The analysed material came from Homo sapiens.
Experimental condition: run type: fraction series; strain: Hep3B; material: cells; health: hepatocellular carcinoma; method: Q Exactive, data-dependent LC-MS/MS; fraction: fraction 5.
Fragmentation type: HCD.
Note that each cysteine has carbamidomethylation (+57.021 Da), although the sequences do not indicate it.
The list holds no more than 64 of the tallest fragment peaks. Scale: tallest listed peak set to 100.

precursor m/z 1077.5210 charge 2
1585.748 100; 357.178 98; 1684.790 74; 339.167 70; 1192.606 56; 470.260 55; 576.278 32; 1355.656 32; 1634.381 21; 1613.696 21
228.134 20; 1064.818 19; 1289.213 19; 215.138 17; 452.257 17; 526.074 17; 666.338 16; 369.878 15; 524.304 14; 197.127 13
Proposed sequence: EINLVDDYFELVQHEYK
Assignment confidence: fairly high, 90%
Calculated mass: 2153.0317 Da
Error: -2.0 ppm
Matched intensity: 81%
Bond coverage: 6 of 16
From protein: Tumor necrosis factor alpha-induced protein 3 (TNFAIP3, P21580)
Protein positions: 338-354
Taxon: Homo sapiens
Measured neutral mass: 2153.027 Da
Fragment ions: 215.138 a2, 228.134 IN internal, 339.167 b3-H2O, 357.178 b3, 452.257 b4-H2O, 470.260 b4, 576.278 y4, 666.338 b6-H2O, 1192.606 y9, 1355.656 y10, 1585.748 y12, 1684.790 y13